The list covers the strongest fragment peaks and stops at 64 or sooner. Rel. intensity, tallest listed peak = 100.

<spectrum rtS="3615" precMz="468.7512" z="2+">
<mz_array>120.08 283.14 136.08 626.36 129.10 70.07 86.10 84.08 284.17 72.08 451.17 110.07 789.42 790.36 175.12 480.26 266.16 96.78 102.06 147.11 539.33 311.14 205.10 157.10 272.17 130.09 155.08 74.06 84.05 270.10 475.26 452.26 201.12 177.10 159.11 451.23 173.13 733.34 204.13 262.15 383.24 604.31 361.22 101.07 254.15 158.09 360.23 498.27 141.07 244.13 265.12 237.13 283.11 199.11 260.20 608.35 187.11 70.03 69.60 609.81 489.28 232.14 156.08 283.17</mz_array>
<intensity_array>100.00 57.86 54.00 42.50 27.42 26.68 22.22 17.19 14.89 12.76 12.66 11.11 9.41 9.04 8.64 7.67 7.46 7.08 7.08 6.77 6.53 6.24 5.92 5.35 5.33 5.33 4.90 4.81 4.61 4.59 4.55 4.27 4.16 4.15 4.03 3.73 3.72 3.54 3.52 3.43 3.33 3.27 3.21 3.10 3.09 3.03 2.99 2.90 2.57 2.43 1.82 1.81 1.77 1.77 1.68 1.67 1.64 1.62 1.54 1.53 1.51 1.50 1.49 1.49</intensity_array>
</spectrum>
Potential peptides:
1. FYSGVVHK: 99%
Molecular formula: C45H65N11O11
Mass error: +1.4 ppm
Explained intensity: 65%
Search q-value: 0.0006
Precursor neutral mass: 935.488 Da
Cleavage: one end was not made by the enzyme
What each peak is: y1 +K 147.11 | y2 +H 284.17 | y3 +V 383.24 | y5 +GV 539.33 | y6 +S 626.36 | y7 +Y 789.42 | b2 +FY 311.14 | y1-H2O 129.10 | y1-NH3 130.09 | y2-H2O 266.16 | y6-H2O 608.35 | a2 283.14 | internal-GV 157.10 | internal-VH 237.13 | internal-SGV 244.13 | imm. V 72.08 | imm. K-NH3 84.08 | imm. H 110.07 | imm. F 120.08 | imm. Y 136.08

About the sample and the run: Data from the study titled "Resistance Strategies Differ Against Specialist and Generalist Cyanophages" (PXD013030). The digest was prepared with trypsin. Fragment spectra were generated by HCD and measured on Q Exactive.